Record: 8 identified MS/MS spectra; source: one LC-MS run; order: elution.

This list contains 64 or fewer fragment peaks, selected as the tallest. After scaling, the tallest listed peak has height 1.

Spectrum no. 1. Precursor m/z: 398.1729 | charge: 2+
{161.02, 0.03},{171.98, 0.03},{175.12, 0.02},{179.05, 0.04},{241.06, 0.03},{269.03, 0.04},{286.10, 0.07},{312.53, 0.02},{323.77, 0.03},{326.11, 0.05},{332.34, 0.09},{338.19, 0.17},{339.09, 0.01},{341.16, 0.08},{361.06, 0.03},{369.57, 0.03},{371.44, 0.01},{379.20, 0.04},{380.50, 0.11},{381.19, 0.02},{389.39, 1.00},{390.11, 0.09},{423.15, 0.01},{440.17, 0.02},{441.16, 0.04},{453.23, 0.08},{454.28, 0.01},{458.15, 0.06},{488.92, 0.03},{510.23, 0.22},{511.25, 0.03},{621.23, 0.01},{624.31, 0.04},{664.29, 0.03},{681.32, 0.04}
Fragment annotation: y1+ = 175.12, y2+ = 338.19, y3+ = 453.23, y4+ = 510.23, y5+ = 624.31, y6+ = 681.32, y6++ = 341.16, b3+ = 171.98, b4+ = 286.10, b6+ = 458.15, b7+ = 621.23, y6-NH3+ = 664.29, y6-H2O++ = 332.34, b4-NH3+ = 269.03, b5-NH3+ = 326.11, b6-H2O+ = 440.17, b6-NH3+ = 441.16, prec-H2O++ = 389.39, prec-NH3++ = 390.11, y3+ M+1 = 454.28, y4+ M+1 = 511.25
Interpretation: GGGNGDYR - 0.99
PTMs: none
Protein match: Ferredoxin/flavodoxin oxidoreductase,alpha subunit (CD630_01160, Q18CK8)

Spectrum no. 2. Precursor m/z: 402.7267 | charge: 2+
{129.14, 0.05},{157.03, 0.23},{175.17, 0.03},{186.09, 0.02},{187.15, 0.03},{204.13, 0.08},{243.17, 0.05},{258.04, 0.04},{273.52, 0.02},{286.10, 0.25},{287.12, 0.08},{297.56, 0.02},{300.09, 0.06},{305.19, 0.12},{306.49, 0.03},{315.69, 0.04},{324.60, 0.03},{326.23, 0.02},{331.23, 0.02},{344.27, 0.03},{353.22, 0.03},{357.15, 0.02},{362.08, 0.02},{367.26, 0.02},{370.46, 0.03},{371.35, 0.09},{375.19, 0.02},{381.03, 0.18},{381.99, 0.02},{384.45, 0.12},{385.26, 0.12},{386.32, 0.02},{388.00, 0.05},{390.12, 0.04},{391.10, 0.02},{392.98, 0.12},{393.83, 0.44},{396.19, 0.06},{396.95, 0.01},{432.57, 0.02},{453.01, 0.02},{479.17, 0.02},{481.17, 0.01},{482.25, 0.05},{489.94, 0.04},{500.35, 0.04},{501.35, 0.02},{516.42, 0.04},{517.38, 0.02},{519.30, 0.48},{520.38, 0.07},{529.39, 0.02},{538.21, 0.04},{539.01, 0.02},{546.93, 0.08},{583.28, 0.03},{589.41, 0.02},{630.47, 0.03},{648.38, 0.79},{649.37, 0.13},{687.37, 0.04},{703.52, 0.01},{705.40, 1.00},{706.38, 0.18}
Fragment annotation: y2+ = 204.13, y3+ = 305.19, y5+ = 519.30, y6+ = 648.38, y7+ = 705.40, y7++ = 353.22, b2+ = 157.03, b3+ = 286.10, b5+ = 500.35, y2-NH3+ = 187.15, y7-H2O+ = 687.37, b5-H2O+ = 482.25, b6-H2O+ = 583.28, a3+ = 258.04, prec-H2O++ = 393.83, y5+ M+1 = 520.38, y6+ M+1 = 649.37, y7+ M+1 = 706.38
Interpretation: VGELTTGK - 0.99
PTMs: none
Protein match: 30S ribosomal protein S1 (rpsA, Q18AI4)

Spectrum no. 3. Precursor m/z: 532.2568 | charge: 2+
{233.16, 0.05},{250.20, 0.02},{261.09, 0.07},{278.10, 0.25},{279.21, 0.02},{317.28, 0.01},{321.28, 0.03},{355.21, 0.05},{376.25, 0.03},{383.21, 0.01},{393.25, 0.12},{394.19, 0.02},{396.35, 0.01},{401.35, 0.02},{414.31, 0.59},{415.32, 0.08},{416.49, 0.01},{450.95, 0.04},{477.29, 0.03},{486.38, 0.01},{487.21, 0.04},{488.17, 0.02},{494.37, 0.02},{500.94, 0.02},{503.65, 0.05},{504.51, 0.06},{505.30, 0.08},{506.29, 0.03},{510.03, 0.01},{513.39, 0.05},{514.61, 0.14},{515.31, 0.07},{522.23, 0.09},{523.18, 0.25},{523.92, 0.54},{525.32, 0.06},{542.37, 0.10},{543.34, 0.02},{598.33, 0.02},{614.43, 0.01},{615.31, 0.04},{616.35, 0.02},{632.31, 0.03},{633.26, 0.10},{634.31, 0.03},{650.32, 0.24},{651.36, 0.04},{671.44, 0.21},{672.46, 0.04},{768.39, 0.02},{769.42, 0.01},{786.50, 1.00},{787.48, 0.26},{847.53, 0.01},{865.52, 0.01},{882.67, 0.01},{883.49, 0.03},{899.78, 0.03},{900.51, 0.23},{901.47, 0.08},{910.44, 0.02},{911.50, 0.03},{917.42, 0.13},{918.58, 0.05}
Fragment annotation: y3+ = 317.28, y4+ = 414.31, y5+ = 542.37, y6+ = 671.44, y7+ = 786.50, y8+ = 900.51, b2+ = 278.10, b3+ = 393.25, b4+ = 522.23, b5+ = 650.32, b8+ = 917.42, y5-NH3+ = 525.32, y8-NH3+ = 883.49, b2-NH3+ = 261.09, b3-NH3+ = 376.25, b4-NH3+ = 505.30, b5-H2O+ = 632.31, b5-NH3+ = 633.26, a2+ = 250.20, prec-H2O++ = 523.18, b3+ M+1 = 394.19, y4+ M+1 = 415.32, b4-NH3+ M+1 = 506.29, y5+ M+1 = 543.34, b5-NH3+ M+1 = 634.31, b5+ M+1 = 651.36, y6+ M+1 = 672.46, y7+ M+1 = 787.48, y8+ M+1 = 901.47, b8+ M+1 = 918.58
Interpretation: YNDEQPGIK - 0.99
PTMs: none
Protein match: Tryptophan--tRNA ligase (trpS, Q182U4)

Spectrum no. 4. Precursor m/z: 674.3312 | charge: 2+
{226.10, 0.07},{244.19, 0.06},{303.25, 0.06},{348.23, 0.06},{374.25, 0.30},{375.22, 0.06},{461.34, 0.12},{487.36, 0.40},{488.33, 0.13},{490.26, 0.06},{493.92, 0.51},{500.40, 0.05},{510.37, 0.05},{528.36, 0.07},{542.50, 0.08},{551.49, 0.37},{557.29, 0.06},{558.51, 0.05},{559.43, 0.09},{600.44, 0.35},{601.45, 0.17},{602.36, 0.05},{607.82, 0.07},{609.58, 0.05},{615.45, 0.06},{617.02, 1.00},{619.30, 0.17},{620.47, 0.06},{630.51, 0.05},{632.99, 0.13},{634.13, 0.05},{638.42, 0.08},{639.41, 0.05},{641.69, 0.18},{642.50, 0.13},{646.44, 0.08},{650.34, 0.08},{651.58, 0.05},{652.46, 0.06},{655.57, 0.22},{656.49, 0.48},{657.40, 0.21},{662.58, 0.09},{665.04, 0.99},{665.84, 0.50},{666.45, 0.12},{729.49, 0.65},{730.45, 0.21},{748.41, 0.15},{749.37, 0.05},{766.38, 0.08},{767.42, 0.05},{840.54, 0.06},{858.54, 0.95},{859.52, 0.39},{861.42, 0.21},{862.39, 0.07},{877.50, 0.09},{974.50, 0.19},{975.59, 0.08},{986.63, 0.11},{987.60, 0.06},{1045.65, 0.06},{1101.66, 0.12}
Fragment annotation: y2+ = 303.25, y3+ = 374.25, y4+ = 487.36, y5+ = 600.44, y6+ = 729.49, y7+ = 858.54, y8+ = 986.63, y8++ = 493.92, y9+ = 1101.66, y9++ = 551.49, y10++ = 617.02, b4+ = 490.26, b5+ = 619.30, b6+ = 748.41, b7+ = 861.42, b8+ = 974.50, b9+ = 1045.65, y7-H2O+ = 840.54, prec-H2O++ = 665.04, y3+ M+1 = 375.22, y4+ M+1 = 488.33, y5+ M+1 = 601.45, b5+ M+1 = 620.47, y6+ M+1 = 730.45, b6+ M+1 = 749.37, y7+ M+1 = 859.52, b7+ M+1 = 862.39, b8+ M+1 = 975.59, y8+ M+1 = 987.60
Interpretation: DMDKEEIIAQR - 0.99
PTMs: none
Protein match: Acetyl-coenzyme A carboxylase carboxyl transferase subunit alpha (accA, Q187P7)

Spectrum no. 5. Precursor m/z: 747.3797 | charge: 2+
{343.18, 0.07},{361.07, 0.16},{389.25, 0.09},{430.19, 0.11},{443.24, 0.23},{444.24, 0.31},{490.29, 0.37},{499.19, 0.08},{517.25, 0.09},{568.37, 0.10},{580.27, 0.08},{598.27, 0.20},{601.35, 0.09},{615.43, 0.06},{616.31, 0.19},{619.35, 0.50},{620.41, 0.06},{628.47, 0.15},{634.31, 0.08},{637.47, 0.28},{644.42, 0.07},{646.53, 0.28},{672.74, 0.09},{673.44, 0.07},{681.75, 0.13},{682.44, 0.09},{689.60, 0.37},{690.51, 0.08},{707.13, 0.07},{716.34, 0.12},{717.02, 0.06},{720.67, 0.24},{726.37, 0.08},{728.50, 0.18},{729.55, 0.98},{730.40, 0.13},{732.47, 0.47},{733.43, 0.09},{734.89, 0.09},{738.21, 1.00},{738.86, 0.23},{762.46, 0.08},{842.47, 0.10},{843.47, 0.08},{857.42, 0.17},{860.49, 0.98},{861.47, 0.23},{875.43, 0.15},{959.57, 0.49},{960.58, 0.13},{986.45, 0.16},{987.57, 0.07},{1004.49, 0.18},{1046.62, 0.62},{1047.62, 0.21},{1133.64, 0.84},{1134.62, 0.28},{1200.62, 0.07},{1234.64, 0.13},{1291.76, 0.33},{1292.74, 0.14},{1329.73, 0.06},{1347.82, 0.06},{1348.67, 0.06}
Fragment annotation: y3+ = 389.25, y4+ = 490.29, y5+ = 619.35, y6+ = 732.47, y7+ = 860.49, y8+ = 959.57, y9+ = 1046.62, y10+ = 1133.64, y11+ = 1234.64, y12+ = 1291.76, y12++ = 646.53, b4+ = 361.07, b7+ = 634.31, b8+ = 762.46, b9+ = 875.43, b10+ = 1004.49, b13+ = 1347.82, y5-H2O+ = 601.35, y7-H2O+ = 842.47, y12-H2O++ = 637.47, b4-H2O+ = 343.18, b5-H2O+ = 430.19, b6-H2O+ = 517.25, b7-H2O+ = 616.31, b9-H2O+ = 857.42, b10-H2O+ = 986.45, b12-H2O+ = 1200.62, b13-H2O+ = 1329.73, prec-H2O++ = 738.21, y5+ M+1 = 620.41, y6+ M+1 = 733.43, y7+ M+1 = 861.47, y8+ M+1 = 960.58, y9+ M+1 = 1047.62, y10+ M+1 = 1134.62, y12+ M+1 = 1292.74, b13+ M+1 = 1348.67
Interpretation: MAGTSSVQIETLEK - 0.99
PTMs: none
Protein match: Tellurite associated resistance protein (CD630_16390, Q186J3)

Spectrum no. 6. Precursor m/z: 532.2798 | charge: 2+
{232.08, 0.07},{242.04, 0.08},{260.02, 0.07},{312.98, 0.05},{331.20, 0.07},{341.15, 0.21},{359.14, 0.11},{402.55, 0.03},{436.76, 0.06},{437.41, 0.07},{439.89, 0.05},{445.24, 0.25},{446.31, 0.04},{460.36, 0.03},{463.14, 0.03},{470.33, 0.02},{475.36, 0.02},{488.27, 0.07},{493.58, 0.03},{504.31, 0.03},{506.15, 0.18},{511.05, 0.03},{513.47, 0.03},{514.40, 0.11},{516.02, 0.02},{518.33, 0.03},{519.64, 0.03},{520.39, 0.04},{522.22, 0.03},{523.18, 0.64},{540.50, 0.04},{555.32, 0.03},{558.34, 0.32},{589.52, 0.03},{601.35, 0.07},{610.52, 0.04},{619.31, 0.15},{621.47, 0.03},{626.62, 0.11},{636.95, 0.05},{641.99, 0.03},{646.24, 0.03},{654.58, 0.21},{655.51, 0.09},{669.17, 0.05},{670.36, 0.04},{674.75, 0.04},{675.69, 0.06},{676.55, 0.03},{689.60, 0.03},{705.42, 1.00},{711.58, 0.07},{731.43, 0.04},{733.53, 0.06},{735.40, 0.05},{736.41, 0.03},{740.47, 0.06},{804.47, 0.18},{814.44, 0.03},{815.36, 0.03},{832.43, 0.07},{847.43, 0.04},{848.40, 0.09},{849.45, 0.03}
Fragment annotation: y4+ = 445.24, y5+ = 558.34, y6+ = 705.42, y7+ = 804.47, b3+ = 260.02, b4+ = 359.14, b5+ = 506.15, b6+ = 619.31, b8+ = 832.43, b3-H2O+ = 242.04, b4-H2O+ = 341.15, b5-H2O+ = 488.27, b6-H2O+ = 601.35, b8-H2O+ = 814.44, b8-NH3+ = 815.36, prec-H2O++ = 523.18
Interpretation: DGSVFINVGR - 0.99
PTMs: none
Protein match: D-isomer specific 2-hydroxyacid dehydrogenase (CD630_33100, Q180F5)

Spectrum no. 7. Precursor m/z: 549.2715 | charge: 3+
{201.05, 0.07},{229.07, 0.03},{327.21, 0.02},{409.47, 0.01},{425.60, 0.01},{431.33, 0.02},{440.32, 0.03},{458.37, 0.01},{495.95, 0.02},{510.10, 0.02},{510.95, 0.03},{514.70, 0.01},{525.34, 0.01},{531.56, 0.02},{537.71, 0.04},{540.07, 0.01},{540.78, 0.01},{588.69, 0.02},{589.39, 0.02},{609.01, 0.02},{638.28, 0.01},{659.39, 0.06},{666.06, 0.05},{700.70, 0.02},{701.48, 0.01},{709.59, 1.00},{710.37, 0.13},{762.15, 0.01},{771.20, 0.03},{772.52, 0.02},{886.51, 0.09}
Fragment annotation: y8++ = 495.95, y10++ = 609.01, y11++ = 666.06, y12++ = 709.59, y13+++ = 510.95, b2+ = 229.07, a2+ = 201.05, a8+ = 886.51
Interpretation: DISNLIEEEGNKER - 0.90
PTMs: none
Protein match: Uncharacterized protein (CD630_16420, Q186J5)

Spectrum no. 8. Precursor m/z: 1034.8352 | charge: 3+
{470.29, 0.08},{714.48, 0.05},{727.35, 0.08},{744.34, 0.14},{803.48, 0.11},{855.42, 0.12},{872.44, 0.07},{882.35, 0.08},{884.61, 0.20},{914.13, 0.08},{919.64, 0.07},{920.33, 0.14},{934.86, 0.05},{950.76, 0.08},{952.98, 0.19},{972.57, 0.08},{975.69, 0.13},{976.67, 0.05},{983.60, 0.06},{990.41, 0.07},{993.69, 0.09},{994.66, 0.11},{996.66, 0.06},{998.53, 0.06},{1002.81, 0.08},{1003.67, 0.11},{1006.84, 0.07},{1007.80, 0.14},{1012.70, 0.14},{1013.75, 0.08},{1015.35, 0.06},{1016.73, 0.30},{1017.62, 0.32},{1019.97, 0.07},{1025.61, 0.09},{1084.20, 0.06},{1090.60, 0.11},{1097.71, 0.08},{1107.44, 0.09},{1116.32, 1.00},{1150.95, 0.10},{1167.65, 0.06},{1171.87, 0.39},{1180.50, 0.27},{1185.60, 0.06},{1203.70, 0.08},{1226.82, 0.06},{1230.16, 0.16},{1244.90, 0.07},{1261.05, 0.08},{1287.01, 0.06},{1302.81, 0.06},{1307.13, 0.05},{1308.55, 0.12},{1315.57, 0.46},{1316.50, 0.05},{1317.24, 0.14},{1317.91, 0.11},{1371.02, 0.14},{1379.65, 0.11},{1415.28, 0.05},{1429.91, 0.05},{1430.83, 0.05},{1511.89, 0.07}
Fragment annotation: y4+ = 470.29, y7+ = 803.48, y9+ = 975.69, y10+ = 1090.60, y11+ = 1203.70, y16++ = 882.35, y20++ = 1116.32, y21++ = 1180.50, y23++ = 1287.01, y24++ = 1315.57, y25++ = 1379.65, y26+++ = 952.98, y27+++ = 996.66, b7+ = 744.34, b8+ = 872.44, b17++ = 950.76, b21++ = 1150.95, b23++ = 1261.05, b24++ = 1317.24, b26++ = 1415.28, y11-H2O+ = 1185.60, b7-NH3+ = 727.35, b8-NH3+ = 855.42, b11-NH3+ = 1167.65, b20-H2O++ = 1084.20, y9+ M+1 = 976.67
Interpretation: DMVQGNVQPTNRPSDLM[+15.9949]IDGDGYLPVVR - 0.99
PTMs: oxidation on M17
Protein match: Flagellar hook protein FlgE (flgE, Q18CZ4)

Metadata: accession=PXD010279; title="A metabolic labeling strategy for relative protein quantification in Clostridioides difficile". The sample originates from Clostridioides difficile 630. Conditions of this sample: strain: 630Δerm; material: cells; extract: cytosolic protein fraction; medium: brain heart infusion (BHI) complex medium; time: late exponential phase; internal standard: 15N-labelled cells grown on 15N-CDCM. Digested with trypsin. The peptide ions were fragmented by CID; the mass spectrometer was LTQ Orbitrap Velos. Expect fragment mass errors of up to 0.5 m/z.